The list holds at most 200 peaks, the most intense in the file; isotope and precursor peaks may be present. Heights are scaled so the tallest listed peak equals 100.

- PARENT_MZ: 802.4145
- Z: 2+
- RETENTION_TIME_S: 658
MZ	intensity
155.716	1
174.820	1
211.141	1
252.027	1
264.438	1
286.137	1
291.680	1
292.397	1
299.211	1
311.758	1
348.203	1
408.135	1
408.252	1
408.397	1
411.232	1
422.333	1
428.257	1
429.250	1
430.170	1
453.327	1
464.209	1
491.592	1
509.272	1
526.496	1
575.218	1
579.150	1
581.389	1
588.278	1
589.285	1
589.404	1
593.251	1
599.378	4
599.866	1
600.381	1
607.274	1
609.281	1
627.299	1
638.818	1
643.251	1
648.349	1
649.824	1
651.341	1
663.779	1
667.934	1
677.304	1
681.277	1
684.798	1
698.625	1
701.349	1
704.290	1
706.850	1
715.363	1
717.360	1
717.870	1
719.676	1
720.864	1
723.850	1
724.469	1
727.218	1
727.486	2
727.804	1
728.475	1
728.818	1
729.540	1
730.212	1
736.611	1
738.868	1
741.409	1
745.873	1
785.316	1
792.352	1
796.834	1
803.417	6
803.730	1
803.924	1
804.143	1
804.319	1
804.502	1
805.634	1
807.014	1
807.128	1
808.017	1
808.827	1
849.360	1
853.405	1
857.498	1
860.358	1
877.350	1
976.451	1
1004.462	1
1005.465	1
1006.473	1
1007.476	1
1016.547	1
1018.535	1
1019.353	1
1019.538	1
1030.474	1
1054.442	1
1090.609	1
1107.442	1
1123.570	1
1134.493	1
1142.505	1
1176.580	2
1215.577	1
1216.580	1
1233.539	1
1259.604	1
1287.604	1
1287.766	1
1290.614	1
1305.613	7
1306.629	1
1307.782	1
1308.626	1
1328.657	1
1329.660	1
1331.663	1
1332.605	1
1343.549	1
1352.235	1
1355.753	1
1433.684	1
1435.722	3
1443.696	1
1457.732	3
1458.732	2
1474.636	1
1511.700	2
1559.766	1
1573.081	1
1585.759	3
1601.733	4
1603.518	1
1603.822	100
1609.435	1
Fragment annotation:
ion	m/z
y5	599.378
y6	727.486
y8	1016.547
y9	1176.580
y10	1305.613
y11²⁺	717.360
b2	299.211
b3	428.257
b4	588.278
b6	877.350
b9	1215.577
b10	1328.657
b11	1457.732
y10-H2O	1287.604
b3-NH3	411.232
b6-H2O²⁺	430.170
b11-NH3²⁺	720.864
a6	849.360
prec	1603.822
y5 M+1	600.381
b9 M+1	1216.580
b10 M+1	1329.660
b11 M+1	1458.732
Proposed peptide: [Carbamidomethyl]-LKEC[Carbamidomethyl]C[Carbamidomethyl]EKPLLEK
Confidence in the match: 0.25
Runners-up: LK[Carbamidomethyl]EC[Carbamidomethyl]C[Carbamidomethyl]EKPLLEK - 0.10
Localization is not certain.

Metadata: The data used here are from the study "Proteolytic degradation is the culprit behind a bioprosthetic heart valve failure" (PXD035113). Source organism: Homo sapiens. The peptides result from digestion with trypsin. Spectra from maXis.